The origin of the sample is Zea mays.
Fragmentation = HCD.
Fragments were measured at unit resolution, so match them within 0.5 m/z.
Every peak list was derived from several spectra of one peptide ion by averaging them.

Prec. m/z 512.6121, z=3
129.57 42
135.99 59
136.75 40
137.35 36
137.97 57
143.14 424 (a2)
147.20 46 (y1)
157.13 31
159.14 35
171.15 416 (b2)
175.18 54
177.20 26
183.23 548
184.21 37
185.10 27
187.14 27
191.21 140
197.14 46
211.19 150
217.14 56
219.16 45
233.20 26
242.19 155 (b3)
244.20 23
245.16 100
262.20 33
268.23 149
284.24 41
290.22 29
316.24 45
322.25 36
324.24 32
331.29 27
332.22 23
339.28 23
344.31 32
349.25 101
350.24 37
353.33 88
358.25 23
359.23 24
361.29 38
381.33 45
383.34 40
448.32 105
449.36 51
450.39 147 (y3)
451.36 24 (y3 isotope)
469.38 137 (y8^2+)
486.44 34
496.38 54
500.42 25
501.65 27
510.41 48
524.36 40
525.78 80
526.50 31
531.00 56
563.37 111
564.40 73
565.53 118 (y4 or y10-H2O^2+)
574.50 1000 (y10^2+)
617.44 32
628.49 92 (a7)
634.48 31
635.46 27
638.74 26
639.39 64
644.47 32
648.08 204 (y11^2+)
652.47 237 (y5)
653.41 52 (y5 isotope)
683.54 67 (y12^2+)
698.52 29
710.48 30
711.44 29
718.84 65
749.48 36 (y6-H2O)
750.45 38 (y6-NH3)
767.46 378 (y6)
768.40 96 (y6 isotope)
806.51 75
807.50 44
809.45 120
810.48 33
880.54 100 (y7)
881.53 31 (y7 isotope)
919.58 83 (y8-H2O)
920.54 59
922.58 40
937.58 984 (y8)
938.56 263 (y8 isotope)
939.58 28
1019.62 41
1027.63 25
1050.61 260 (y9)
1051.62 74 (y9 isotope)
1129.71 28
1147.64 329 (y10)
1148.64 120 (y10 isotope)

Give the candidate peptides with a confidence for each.
VAAFPIGIDSDRFK - firm

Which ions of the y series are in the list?
y1, y3, y5, y6, y7, y8, y9, y10, y11 and y12.